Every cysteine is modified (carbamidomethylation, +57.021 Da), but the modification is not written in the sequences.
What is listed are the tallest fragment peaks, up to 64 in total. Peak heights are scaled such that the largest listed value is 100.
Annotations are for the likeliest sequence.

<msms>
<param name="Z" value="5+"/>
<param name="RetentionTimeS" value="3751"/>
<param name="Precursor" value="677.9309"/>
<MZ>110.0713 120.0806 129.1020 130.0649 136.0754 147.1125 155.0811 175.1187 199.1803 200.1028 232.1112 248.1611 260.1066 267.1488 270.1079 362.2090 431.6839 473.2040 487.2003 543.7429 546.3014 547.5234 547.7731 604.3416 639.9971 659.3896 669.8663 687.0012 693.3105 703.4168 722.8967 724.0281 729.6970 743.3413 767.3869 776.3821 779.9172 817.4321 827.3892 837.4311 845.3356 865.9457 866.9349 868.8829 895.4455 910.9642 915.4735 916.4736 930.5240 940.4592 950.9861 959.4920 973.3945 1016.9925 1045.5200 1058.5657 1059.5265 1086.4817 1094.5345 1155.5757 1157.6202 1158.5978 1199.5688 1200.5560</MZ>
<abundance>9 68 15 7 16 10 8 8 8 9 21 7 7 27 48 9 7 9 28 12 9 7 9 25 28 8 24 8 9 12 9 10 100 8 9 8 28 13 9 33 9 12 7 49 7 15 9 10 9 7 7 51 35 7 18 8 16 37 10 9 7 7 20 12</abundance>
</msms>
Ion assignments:
  110.0713 Imm-H
  120.0806 Imm-F
  129.1020 y(1)-H2O
  147.1125 y(1)
  155.0811 internal PG
  232.1112 a(2)
  260.1066 b(2)
  270.1079 internal PGD
  487.2003 b(7)(2+)
  543.7429 b(8)(2+)
  604.3416 y(5)
  639.9971 y(17)(3+)
  703.4168 y(6)
  722.8967 y(13)(2+)
  729.6970 y(20)(3+)
  767.3869 y(21)(3+)
  779.9172 y(14)(2+)
  837.4311 y(15)(2+)
  845.3356 b(6)
  910.9642 y(16)(2+)
  930.5240 y(8)
  950.9861 y(17)-NH3(2+)
  959.4920 y(17)(2+)
  973.3945 b(7)
  1016.9925 y(18)(2+)
  1045.5200 y(19)(2+)
  1086.4817 b(8)
  1199.5688 b(9)
Peptide candidates: {"CVFDHWQILPGDPFDNSSRPSQVVAETRK": 0.99}
Monoisotopic mass: 3384.6310 Da; Backbone bonds with an ion: 16 of 28; Precursor neutral mass: 3384.618 Da

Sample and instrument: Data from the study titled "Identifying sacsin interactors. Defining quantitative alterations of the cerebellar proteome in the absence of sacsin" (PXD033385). The study's record names Homo sapiens and Mus musculus. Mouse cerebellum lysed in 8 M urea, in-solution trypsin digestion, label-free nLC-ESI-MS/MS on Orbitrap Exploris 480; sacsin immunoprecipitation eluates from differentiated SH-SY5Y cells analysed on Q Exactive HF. Digested with trypsin. Fragmentation | HCD.